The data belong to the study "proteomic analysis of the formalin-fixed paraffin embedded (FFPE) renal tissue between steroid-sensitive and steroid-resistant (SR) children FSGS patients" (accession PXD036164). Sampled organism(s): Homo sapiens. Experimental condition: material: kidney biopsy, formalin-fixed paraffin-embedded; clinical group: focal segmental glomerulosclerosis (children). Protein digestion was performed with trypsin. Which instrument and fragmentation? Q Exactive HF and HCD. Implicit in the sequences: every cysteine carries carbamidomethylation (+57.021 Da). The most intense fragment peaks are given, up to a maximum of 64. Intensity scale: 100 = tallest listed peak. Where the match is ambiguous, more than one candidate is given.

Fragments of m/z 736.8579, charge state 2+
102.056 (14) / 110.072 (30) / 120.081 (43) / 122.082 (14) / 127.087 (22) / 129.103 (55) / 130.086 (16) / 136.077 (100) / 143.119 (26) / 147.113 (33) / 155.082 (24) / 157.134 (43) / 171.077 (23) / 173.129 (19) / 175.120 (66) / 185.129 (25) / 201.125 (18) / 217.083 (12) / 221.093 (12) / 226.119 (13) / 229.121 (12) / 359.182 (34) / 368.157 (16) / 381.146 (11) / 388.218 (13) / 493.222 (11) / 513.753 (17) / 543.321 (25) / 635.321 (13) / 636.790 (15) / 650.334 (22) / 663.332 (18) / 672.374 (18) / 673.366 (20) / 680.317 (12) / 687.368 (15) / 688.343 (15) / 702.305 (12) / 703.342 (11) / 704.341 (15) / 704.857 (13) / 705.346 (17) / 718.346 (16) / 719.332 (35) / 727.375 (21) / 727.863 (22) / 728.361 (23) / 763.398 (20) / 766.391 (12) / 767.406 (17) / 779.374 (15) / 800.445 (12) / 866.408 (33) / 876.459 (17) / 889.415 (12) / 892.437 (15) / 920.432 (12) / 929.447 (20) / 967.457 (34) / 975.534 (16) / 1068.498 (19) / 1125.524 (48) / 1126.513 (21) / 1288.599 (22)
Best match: ALYGTTSETATW(+15.99)R (speculative)
Ions assigned:
102.056 (14) immonium E / 110.072 (30) ? / 120.081 (43) ? / 122.082 (14) ? / 127.087 (22) ? / 129.103 (55) ? / 130.086 (16) ? / 136.077 (100) immonium Y / 143.119 (26) ? / 147.113 (33) ? / 155.082 (24) ? / 157.134 (43) a(2)+ / 171.077 (23) ? / 173.129 (19) ? / 175.120 (66) y(1)+ / 185.129 (25) b(2)+ / 201.125 (18) ? / 217.083 (12) ? / 221.093 (12) ? / 226.119 (13) ? / 229.121 (12) ? / 359.182 (34) y(2)-H2O+ / 368.157 (16) ? / 381.146 (11) ? / 388.218 (13) ? / 493.222 (11) ? / 513.753 (17) ? / 543.321 (25) ? / 635.321 (13) ? / 636.790 (15) ? / 650.334 (22) y(5)+ / 663.332 (18) ? / 672.374 (18) ? / 673.366 (20) ? / 680.317 (12) ? / 687.368 (15) ? / 688.343 (15) ? / 702.305 (12) ? / 703.342 (11) ? / 704.341 (15) ? / 704.857 (13) ? / 705.346 (17) ? / 718.346 (16) ? / 719.332 (35) ? / 727.375 (21) ? / 727.863 (22) parent-H2O++ / 728.361 (23) parent-H2O++ isotope / 763.398 (20) ? / 766.391 (12) ? / 767.406 (17) ? / 779.374 (15) y(6)+ / 800.445 (12) ? / 866.408 (33) y(7)+ / 876.459 (17) ? / 889.415 (12) ? / 892.437 (15) ? / 920.432 (12) ? / 929.447 (20) ? / 967.457 (34) y(8)+ / 975.534 (16) ? / 1068.498 (19) y(9)+ / 1125.524 (48) y(10)+ / 1126.513 (21) ? / 1288.599 (22) y(11)+